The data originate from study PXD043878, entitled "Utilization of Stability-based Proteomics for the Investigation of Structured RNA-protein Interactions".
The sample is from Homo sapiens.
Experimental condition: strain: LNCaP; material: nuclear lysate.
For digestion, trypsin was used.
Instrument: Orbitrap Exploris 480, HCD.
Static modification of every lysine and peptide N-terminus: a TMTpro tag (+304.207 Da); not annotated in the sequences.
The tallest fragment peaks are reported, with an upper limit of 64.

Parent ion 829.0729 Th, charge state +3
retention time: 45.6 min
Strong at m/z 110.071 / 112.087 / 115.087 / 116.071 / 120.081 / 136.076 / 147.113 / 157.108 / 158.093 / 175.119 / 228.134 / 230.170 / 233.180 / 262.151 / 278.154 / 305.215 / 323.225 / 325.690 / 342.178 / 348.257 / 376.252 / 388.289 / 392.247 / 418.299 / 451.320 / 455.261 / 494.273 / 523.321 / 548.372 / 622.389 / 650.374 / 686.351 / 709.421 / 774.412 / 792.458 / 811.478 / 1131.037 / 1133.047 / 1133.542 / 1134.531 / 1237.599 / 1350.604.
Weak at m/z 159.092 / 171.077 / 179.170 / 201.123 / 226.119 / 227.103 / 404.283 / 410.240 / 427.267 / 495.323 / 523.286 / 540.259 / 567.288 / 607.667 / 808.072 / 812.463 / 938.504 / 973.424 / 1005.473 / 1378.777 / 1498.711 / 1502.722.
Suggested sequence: AFVSM(ox)VYSEEGAEDRTFAR (prob. 0.90)
Elemental formula: C102[13C]7H166N26[15N]2O36S; Monoisotopic mass: 2484.1916 Da; Error: +2.1 ppm; Cleavages seen: 7 of 18; Protein: Structural maintenance of chromosomes protein 1A (SMC1A, Q14683); Location: 78-96; Organism: Homo sapiens; Residues whose order the peaks leave open: M5-D14, T16-A18
What each peak is:
Imm-R-NH3 112.087
Imm-F 120.081
Imm-Y 136.076
y1-H2O 157.108
y1-NH3 158.093
y1 175.119
tag ion 305.215
y5 2+ 325.690
a1 348.257
b1 376.252
y4 494.273
a2 495.323
b2 523.321
b3 622.389
y5 650.374
b4 709.421
b5-CH4SO 792.458
y9-NH3 1005.473
y10-H2O 1133.542
y12-NH3 1350.604
b11-H2O 1502.722